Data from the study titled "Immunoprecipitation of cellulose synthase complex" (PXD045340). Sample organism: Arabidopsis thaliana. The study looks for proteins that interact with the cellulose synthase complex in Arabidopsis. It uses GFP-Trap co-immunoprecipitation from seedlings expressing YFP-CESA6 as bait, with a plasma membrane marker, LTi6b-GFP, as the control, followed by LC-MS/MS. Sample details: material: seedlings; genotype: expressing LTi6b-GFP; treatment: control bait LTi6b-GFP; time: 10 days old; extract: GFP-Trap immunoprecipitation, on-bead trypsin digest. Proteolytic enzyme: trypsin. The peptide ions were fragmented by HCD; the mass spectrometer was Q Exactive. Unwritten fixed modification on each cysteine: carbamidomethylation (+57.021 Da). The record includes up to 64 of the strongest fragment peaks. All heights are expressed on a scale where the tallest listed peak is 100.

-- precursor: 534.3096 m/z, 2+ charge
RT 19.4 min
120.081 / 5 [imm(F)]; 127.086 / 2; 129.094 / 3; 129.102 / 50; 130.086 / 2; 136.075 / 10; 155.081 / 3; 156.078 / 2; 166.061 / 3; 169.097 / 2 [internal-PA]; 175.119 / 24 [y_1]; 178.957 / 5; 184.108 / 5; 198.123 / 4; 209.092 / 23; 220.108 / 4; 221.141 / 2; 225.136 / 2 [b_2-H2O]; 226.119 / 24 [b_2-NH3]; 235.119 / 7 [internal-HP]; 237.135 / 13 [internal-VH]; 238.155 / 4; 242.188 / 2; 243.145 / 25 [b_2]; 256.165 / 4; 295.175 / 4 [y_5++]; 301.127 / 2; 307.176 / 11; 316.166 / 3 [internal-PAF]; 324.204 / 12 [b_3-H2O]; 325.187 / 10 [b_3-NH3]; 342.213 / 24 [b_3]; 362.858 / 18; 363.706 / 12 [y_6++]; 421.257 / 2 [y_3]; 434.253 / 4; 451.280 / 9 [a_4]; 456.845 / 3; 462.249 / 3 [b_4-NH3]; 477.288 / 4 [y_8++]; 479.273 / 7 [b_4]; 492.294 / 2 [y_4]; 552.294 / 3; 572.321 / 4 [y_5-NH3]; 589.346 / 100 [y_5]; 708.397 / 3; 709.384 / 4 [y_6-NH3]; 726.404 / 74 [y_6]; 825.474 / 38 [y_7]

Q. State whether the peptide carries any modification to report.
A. No, nothing to report.

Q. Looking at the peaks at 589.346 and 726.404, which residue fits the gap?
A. The gap amounts to 137.058; the matching residue is histidine (H) at residue mass 137.059.

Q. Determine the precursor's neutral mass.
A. Evaluating 2 × (m/z − 1.00728) gives 1066.605 Da.

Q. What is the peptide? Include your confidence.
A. NKVHPAFVR
Chance of being right: 0.99
Lower-ranked matches: none found

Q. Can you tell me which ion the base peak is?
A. The peak at m/z 589.346 comes from y_5, that is, the last 5 residues (PAFVR), charge 1+.

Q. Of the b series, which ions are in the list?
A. b2, b3 and b4.

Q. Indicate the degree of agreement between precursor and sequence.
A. Against the calculated m/z of 534.3091, the error is +1.0 ppm.